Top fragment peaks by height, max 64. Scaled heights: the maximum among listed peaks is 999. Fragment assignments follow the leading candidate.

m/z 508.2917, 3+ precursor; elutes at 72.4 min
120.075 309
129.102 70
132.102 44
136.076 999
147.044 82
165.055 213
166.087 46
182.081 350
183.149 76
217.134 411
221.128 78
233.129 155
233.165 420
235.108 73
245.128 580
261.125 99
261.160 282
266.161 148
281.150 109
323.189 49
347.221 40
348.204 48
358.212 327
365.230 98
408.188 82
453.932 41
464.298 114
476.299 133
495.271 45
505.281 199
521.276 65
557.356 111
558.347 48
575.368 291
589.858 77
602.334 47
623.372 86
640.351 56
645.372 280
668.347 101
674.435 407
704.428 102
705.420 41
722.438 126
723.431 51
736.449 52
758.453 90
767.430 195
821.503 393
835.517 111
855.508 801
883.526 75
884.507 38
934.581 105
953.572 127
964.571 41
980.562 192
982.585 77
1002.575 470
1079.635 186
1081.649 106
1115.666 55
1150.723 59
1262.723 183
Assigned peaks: 182.08 is y1 | 281.15 is y2 | 645.37 is y5 | 323.19 is y5++ | 758.45 is y6 | 855.51 is y7 | 1002.58 is y8 | 1115.67 is y9 | 1262.72 is y10 | 453.93 is y11+++ | 261.13 is b2 | 408.19 is b3 | 521.28 is b4 | 668.35 is b5 | 233.13 is a2 | 640.35 is a5 | 348.20 is int PLH | 358.21 is int PFI | 365.23 is int HKV | 464.30 is int HKVV | 476.30 is int PLHK | 495.27 is int FPLH | 505.28 is int PFIF | 575.37 is int PLHKV | 602.33 is int PFIFP | 674.44 is int PLHKVV | 136.08 is Imm-Y
Best candidate: YPFIFPLHKVVY [99%]
Modifications: none | Formula: C80H111N15O15 | Calculated mass: 1521.8384 Da | Precursor error: +9.7 ppm | Share of listed intensity explained: 52% | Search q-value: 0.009 | From protein: Lathosterol oxidase (SC5D, O75845) | Organism: Homo sapiens | Observed mass: 1521.853 Da | Order not fixed by the main ion series: H8-V10

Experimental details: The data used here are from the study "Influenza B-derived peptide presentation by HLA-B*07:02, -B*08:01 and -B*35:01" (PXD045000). This sample is of Homo sapiens origin. Recorded for this sample: strain: C1R.B*35:01; material: B-lymphoblastoid cells; genotype: transfected with HLA-B*35:01; treatment: uninfected; extract: HLA class I peptides immunopurified with W6/32 antibody; fraction: pool 4. The spectra come from peptides that were not subjected to protease digestion. What were the spectra measured on? Q Exactive.